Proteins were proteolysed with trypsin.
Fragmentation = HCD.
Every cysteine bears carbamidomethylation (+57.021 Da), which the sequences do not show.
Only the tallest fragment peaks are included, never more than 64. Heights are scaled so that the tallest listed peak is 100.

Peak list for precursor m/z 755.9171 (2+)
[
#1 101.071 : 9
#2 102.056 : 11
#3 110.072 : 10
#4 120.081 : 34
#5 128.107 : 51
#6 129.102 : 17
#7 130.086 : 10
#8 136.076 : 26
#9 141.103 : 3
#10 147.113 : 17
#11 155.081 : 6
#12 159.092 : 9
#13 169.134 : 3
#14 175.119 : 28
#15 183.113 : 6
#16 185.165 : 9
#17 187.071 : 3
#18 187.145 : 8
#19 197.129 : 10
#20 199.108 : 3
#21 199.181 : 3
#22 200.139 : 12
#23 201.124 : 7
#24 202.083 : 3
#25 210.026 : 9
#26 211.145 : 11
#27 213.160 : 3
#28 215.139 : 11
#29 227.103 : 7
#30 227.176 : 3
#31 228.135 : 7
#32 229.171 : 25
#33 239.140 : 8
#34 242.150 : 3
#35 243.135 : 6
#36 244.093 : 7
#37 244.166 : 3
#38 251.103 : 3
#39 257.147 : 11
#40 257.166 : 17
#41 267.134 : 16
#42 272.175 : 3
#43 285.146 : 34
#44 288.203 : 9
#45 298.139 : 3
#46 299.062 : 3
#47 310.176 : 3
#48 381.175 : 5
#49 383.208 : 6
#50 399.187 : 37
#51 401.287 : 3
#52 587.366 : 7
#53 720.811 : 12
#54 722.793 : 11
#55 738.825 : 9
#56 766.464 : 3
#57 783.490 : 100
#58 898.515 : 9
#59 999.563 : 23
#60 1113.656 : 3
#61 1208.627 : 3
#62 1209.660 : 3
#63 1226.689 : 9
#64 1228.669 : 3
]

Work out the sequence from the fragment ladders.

For the precursor at m/z 755.9171 in charge state 2+, the neutral mass is 1509.820 Da.

y ladder (C-terminus first), start = water + proton (19.018):
y1 175.119: +156.101 = R
y2 288.203: +113.084 = L/I
y3 401.287: +113.084 = L/I
y4 587.366: +186.079 = W
y6 783.490: +196.124 = a gap that may be P + V (this step gives no order)
y7 898.515: +115.025 = D
y8 999.563: +101.048 = T
y10 1226.689: +227.126 = a gap that may be A + R, or L/I + N, or Q + V (this step gives no order)
Final y -> MH+: 284.14 = a gap that may be F + H (this step gives no order)

b series read N-terminus first; origin at a proton (1.007):
b2 285.146: +284.139 = a gap that may be F + H (this step gives no order)
b3 399.187: +114.041 = N

Between the cleavages of b 399.187 and y 999.563, by the precursor mass: 113.08 = L/I

That gives (284.139 Da)NLTD(196.124 Da)WLLR; these steps do not settle the rest. L stands for leucine or isoleucine, which have the same mass.

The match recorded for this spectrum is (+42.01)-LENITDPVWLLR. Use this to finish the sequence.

284.139: (+42.01)-LE, 284.137 by calculation
196.124: PV, 196.121 by calculation
Peptide mass: 1509.819 Da (calculated).

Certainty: high
Peaks accounted for: 175.119 [y1] | 288.203 [y2] | 401.287 [y3] | 587.366 [y4] | 783.490 [y6] | 898.515 [y7] | 999.563 [y8] | 1226.689 [y10] | 285.146 [b2] | 399.187 [b3] | 766.464 [y6-NH3] | 1209.660 [y10-NH3] | 267.134 [b2-H2O] | 381.175 [b3-H2O] | 128.107 [a1] | 257.147 [a2] | 169.134 [int(PV-CO)] | 187.145 [int(IT-CO)] | 197.129 [int(PV)] | 199.181 [int(LL-CO)] | 200.139 [int(NI-CO)] | 215.139 [int(IT)] | 227.176 [int(LL)] | 228.135 [int(NI)] | 244.093 [int(EN)] | 383.208 [int(PVW)] | 102.056 [immonium E] | 159.092 [immonium W]